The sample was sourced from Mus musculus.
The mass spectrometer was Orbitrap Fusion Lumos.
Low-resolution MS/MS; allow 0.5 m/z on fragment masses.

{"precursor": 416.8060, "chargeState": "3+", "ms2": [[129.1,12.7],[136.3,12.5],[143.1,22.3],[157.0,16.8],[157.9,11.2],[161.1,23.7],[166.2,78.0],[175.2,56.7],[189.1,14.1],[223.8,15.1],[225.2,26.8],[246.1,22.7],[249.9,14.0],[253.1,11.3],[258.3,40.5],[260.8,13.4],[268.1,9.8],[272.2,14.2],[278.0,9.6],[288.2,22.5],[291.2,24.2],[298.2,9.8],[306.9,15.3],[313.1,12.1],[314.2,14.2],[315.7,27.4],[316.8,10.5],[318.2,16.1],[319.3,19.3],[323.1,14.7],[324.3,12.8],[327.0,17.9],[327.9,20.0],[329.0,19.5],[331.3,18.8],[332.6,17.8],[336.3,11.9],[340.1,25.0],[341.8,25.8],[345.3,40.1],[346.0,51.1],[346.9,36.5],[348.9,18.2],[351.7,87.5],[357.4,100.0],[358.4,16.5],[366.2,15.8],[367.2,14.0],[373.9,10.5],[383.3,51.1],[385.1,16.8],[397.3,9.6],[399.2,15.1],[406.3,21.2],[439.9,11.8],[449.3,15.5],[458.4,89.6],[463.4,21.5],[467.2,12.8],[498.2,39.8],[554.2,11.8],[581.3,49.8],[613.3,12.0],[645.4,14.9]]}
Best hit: HSDT(+79.97)DS(+79.97)DRR, 60% or HS(+79.97)DTDS(+79.97)DRR, 35%
Too few site-determining ions to place the modification firmly.
Neutral mass: 1247.396 Da
Peak identities, assuming the first: 166.2 (y(2) 2+) | 175.2 (y(1)) | 225.2 (b(2)) | 258.3 (y(4)-H3PO4 2+) | 331.3 (y(2)) | 340.1 (b(3)) | 613.3 (y(4))